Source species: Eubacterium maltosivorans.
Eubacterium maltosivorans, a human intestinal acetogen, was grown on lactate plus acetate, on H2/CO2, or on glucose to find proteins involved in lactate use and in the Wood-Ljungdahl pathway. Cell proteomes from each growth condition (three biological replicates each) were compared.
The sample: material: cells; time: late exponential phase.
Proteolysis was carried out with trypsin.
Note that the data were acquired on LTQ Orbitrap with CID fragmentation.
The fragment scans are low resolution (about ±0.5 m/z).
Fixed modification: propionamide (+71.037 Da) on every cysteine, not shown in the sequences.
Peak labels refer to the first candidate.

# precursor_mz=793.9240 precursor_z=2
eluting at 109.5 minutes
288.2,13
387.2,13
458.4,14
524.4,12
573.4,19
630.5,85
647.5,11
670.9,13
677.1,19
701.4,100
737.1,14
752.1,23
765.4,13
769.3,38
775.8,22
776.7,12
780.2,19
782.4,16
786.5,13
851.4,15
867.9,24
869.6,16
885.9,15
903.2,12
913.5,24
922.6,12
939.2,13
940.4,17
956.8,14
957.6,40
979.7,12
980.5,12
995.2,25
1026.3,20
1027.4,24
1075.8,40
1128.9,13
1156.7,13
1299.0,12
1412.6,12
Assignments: 701.4 (y7), 630.5 (y6), 957.6 (b9), 769.3 (b7-H2O), 913.5 (y9), 1027.4 (y10), 677.1 (y13-H2O++), 573.4 (y5), 940.4 (b9-NH3), 869.6 (b8-NH3), 458.4 (y4), 387.2 (y3), 288.2 (y2), 1156.7 (y11), 1412.6 (b14)
Candidate sequences:
1) ESTLENLVAGDAVLR	near certain, 99%
Mods: none; Elemental formula: C67H115N19O25; Theoretical neutral mass: 1585.8312 Da; Share of listed intensity explained: 52%; Cleavages seen: 10 of 14; Protein's organism: Eubacterium maltosivorans; Precursor neutral mass: 1585.833 Da